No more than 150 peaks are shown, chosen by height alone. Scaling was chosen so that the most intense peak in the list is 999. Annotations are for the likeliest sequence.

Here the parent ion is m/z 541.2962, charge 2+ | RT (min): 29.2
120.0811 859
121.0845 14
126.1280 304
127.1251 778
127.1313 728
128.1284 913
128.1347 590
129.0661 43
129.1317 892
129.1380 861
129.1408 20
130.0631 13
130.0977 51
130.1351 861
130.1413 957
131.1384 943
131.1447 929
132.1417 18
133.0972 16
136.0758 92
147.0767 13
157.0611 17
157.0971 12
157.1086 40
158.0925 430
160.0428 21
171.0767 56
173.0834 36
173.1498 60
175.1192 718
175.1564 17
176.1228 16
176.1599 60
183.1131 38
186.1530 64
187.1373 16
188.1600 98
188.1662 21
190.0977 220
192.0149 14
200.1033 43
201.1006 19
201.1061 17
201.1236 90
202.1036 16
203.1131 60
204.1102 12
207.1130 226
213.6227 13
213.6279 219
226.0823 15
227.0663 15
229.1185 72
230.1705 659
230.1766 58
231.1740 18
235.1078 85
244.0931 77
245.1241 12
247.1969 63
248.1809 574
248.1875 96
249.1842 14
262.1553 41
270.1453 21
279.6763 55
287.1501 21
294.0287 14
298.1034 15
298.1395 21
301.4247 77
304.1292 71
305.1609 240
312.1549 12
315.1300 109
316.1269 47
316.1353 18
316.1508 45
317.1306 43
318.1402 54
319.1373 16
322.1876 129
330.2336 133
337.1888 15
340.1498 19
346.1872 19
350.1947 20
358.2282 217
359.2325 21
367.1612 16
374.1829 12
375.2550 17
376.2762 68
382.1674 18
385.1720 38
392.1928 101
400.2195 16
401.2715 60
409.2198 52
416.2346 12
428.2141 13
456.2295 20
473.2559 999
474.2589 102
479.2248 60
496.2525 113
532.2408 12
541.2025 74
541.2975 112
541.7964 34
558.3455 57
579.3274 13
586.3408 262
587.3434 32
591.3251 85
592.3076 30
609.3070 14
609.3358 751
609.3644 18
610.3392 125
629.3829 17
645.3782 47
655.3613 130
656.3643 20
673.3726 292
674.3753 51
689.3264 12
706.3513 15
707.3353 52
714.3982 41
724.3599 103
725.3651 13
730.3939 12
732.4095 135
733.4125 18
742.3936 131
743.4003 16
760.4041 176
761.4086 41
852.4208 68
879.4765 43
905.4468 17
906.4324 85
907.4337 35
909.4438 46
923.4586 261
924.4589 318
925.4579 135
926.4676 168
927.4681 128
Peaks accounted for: 175.1192: y1 +R | 322.1876: y2 +F | 409.2198: y3 +S | 496.2525: y4 +S | 609.3358: y5 +I | 724.3599: y6 +D | 358.2282: b1 +[TMT6plex]-Q | 473.2559: b2 +D | 586.3408: b3 +I | 673.3726: b4 +S | 760.4041: b5 +S | 157.1086: y1-H2O | 158.0925: y1-NH3 | 305.1609: y2-NH3 | 392.1928: y3-NH3 | 479.2248: y4-NH3 | 591.3251: y5-H2O | 592.3076: y5-NH3 | 706.3513: y6-H2O | 707.3353: y6-NH3 | 456.2295: b2-NH3 | 655.3613: b4-H2O | 742.3936: b5-H2O | 330.2336: a1 | 558.3455: a3 | 645.3782: a4 | 732.4095: a5 | 541.2975: precursor 2+ | 183.1131: internal IS-H2O | 201.1236: internal IS | 207.1130: internal SF-CO | 229.1185: internal DI | 235.1078: internal SF | 298.1395: internal DIS-H2O | 316.1508: internal DIS | 120.0811: F immonium | 230.1705: tag ion | 126.1280: reporter | 127.1251: reporter | 127.1313: reporter | 128.1284: reporter | 128.1347: reporter | 129.1317: reporter | 129.1380: reporter | 129.1408: reporter | 130.1351: reporter | 130.1413: reporter | 131.1384: reporter | 131.1447: reporter | 121.0845: F immonium M+1 | 132.1417: reporter M+1 | 176.1228: y1 M+1 | 231.1740: tag ion M+1 | 359.2325: b1 M+1 | 474.2589: b2 M+1 | 541.7964: precursor 2+ M+1 | 587.3434: b3 M+1 | 610.3392: y5 M+1 | 656.3643: b4-H2O M+1 | 674.3753: b4 M+1 | 725.3651: y6 M+1 | 733.4125: a5 M+1 | 743.4003: b5-H2O M+1 | 761.4086: b5 M+1
Interpretation: [TMT6plex]-QDISSFR
Assignment confidence: 99%
Other possibilities: none found
Mods: a TMT 6/10/11-plex tag on the N-terminus
Elemental formula: C44[13C]4H77N12[15N]O15
Share of listed intensity explained: 78%
Bond coverage: 6 of 6
Order taken from the database: none

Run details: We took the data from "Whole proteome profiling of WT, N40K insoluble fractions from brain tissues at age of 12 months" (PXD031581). The sample under study is from Mus musculus. Conditions of this sample: run type: fraction series; material: hippocampus; time: 12 months of age; extract: RIPA-insoluble fraction (8 M urea, 2% SDS); tmt mix: wild type and N40K transgenic; fraction: 35. Proteins were cut into peptides with trypsin. MS instrument: Q Exactive HF | fragmentation: HCD.